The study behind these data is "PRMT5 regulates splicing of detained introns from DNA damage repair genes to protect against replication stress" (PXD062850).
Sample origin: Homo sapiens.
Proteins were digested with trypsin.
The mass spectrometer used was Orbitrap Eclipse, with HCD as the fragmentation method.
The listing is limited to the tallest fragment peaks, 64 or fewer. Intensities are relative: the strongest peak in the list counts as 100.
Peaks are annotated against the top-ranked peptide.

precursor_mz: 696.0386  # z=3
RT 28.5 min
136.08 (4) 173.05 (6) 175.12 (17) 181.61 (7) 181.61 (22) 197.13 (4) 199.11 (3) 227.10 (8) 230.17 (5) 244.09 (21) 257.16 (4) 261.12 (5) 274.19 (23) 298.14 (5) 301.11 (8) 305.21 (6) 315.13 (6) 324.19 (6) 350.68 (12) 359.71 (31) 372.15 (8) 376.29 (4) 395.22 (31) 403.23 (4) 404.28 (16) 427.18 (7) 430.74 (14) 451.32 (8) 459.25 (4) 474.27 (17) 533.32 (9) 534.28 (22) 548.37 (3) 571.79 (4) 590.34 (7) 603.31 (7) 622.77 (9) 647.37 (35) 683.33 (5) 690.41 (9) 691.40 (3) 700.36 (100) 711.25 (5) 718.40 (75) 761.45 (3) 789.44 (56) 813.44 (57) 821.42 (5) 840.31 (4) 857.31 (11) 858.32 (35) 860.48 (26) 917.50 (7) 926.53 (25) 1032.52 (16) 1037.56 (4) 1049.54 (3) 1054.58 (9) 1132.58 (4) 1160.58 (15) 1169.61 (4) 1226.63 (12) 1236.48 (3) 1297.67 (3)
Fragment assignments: 175.12 -> y1 +R | 274.19 -> y2 +V | 403.23 -> y3 +E | 474.27 -> y4 +A | 603.31 -> y5 +E | 700.36 -> y6 +P | 350.68 -> y6^2+ | 813.44 -> y7 +L | 926.53 -> y8 +I | 1054.58 -> y9 +Q | 1169.61 -> y10 +D | 1226.63 -> y11 +G | 1297.67 -> y12 +A | 404.28 -> b1 +[TMTpro]-V | 533.32 -> b2 +E | 590.34 -> b3 +G | 647.37 -> b4 +G | 718.40 -> b5 +A | 789.44 -> b6 +A | 860.48 -> b7 +A | 917.50 -> b8 +G | 1032.52 -> b9 +D | 1160.58 -> b10 +Q | 257.16 -> y2-NH3 | 683.33 -> y6-NH3 | 1037.56 -> y9-NH3 | 376.29 -> a1 | 690.41 -> a5 | 761.45 -> a6 | 1132.58 -> a10 | 173.05 -> int(GD) | 199.11 -> int(PE-CO) | 227.10 -> int(PE) | 244.09 -> int(DQ) | 298.14 -> int(PEA) | 301.11 -> int(GDQ) | 315.13 -> int(EGGA) | 372.15 -> int(AGDQ) | 427.18 -> int(PEAE) | 305.21 -> cleaved tag
Candidate: [TMTpro]-VEGGAAAGDQILPEAEVR - 99%
Chemical formula: C83[13C]7H149N23[15N]2O31
Explained intensity: 73%
Taxon: Homo sapiens
Observed mass: 2085.094 Da
Order taken from the database: none